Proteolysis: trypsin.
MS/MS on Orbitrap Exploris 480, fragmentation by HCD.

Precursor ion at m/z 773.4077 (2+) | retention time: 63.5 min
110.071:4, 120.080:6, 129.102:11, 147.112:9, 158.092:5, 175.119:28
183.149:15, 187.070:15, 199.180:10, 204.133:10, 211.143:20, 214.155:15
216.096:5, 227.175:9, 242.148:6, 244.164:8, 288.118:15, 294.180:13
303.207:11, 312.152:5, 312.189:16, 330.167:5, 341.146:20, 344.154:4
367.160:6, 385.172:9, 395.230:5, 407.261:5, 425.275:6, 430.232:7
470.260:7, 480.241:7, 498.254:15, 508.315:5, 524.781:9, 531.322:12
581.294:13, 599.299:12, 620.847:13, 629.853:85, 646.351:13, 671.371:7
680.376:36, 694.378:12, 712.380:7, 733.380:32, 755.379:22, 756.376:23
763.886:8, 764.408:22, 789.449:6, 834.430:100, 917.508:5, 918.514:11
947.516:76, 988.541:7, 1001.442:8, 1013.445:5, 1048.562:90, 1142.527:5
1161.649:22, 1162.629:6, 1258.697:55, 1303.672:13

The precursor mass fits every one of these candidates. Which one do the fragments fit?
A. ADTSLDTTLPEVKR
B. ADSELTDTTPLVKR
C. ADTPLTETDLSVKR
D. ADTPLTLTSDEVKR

ADTPLTLTSDEVKR, choice D. Matched b and y ions by option: 7 for A, 3 for B, 13 for C and 18 for D.

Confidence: almost certain, 99%
Ion assignments: 834.430: y7; 1048.562: y9; 629.853: y11++; 947.516: y8; 1258.697: y11; 680.376: y12++; 733.380: y6; 175.119: y1; 1161.649: y10; 764.408: precursor-H2O++; 211.143: int PL; 312.189: int TPL; 187.070: b2; 183.149: int PL-CO; 498.254: b5; 288.118: b3; 620.847: y11-H2O++; 294.180: int TPL-H2O; 581.294: b6-H2O; 646.351: y5; 531.322: y4; 694.378: b7-H2O; 599.299: b6; 385.172: b4; 524.781: y9++; 671.371: y12-H2O++; 470.260: a5; 480.241: b5-H2O; 712.380: b7; 367.160: b4-H2O; 425.275: int PLTL; 158.092: y1-NH3